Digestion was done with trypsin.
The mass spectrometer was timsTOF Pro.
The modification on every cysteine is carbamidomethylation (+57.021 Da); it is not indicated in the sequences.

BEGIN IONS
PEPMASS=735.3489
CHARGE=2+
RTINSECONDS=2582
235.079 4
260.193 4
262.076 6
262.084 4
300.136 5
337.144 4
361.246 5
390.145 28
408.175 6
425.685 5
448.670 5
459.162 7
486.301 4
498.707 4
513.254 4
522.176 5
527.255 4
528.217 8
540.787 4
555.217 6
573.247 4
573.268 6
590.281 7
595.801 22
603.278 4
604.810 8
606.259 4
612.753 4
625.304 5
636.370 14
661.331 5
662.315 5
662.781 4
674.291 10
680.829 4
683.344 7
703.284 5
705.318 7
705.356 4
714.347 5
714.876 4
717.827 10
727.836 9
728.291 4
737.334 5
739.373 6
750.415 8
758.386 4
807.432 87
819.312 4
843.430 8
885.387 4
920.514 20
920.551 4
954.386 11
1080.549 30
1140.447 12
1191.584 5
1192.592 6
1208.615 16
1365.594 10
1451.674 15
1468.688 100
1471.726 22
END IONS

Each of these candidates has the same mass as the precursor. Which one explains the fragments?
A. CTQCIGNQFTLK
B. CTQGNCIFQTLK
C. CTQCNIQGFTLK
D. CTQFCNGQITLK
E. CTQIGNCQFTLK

CTQCIGNQFTLK, labeled A. Per candidate, the matched b and y ions number 12 for A, 9 for B, 9 for C, 8 for D and 10 for E.

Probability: 99%
Peaks accounted for:
260.19: y2 +LK
361.25: y3 +T
636.37: y5 +QF
750.42: y6 +N
807.43: y7 +G
920.51: y8 +I
1080.55: y9 +C
540.79: y9++
1208.62: y10 +Q
604.81: y10++
262.08: b2 +CT
390.15: b3 +Q
1191.58: y10-NH3
595.80: y10-H2O++
1192.59: y10-NH3 M+1